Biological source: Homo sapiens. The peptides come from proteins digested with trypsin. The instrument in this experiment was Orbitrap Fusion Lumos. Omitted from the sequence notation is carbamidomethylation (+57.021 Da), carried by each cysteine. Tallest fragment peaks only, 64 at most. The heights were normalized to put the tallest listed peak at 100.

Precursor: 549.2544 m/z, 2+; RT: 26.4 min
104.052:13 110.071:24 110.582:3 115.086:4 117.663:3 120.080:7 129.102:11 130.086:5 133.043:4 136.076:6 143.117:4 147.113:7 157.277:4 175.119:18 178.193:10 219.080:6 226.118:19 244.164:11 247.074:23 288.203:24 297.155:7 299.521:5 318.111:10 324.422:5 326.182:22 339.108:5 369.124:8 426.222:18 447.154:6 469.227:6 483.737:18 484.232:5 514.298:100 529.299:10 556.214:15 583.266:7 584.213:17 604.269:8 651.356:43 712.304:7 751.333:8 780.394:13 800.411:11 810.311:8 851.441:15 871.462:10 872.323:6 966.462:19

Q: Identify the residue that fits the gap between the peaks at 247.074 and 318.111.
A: The residue matching the gap of 71.037 is alanine (A), residue mass 71.037.

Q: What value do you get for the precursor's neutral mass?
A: A neutral mass of 1096.494 Da follows from (m/z − 1.00728) × 2.

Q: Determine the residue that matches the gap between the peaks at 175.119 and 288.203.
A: A residue mass of 113.084, that of leucine or isoleucine (L/I), matches the observed gap of 113.084.

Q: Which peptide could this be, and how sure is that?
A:
  MDAEHPELR: firm, 99%

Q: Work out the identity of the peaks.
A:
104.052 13 M immonium
110.071 24 H immonium
110.582 3 none
115.086 4 none
117.663 3 none
120.080 7 none
129.102 11 none
130.086 5 none
133.043 4 none
136.076 6 none
143.117 4 none
147.113 7 none
157.277 4 none
175.119 18 y1
178.193 10 none
219.080 6 a2
226.118 19 none
244.164 11 none
247.074 23 b2
288.203 24 y2
297.155 7 none
299.521 5 none
318.111 10 b3
324.422 5 none
326.182 22 y5(2+)
339.108 5 none
369.124 8 none
426.222 18 y7(2+)
447.154 6 b4
469.227 6 none
483.737 18 y8(2+)
484.232 5 none
514.298 100 y4
529.299 10 none
556.214 15 a5
583.266 7 none
584.213 17 b5
604.269 8 none
651.356 43 y5
712.304 7 none
751.333 8 none
780.394 13 y6
800.411 11 none
810.311 8 b7
851.441 15 y7
871.462 10 none
872.323 6 none
966.462 19 y8

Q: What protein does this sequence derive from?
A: Secernin-1 (SCRN1, Q12765), residues 197 to 205.

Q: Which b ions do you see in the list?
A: b2, b3, b4, b5 and b7.